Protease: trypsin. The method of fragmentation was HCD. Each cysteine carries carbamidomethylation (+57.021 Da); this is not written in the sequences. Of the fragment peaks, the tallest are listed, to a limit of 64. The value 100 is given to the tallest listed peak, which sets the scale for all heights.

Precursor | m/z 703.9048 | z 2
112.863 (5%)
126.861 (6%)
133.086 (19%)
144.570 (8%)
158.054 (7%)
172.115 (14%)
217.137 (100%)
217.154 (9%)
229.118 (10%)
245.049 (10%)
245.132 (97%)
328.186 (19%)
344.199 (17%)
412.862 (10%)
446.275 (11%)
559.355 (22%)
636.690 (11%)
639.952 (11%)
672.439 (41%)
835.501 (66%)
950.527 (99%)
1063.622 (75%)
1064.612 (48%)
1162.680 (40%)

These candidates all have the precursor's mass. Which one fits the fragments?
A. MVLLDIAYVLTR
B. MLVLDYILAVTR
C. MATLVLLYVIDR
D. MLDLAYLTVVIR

Answer: B

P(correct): 99%
Fragment matches: 446.28 is y4 | 559.36 is y5 | 672.44 is y6 | 835.50 is y7 | 950.53 is y8 | 1162.68 is y10 | 245.13 is b2 | 344.20 is b3 | 217.14 is a2 | 229.12 is internal LD | 328.19 is internal VLD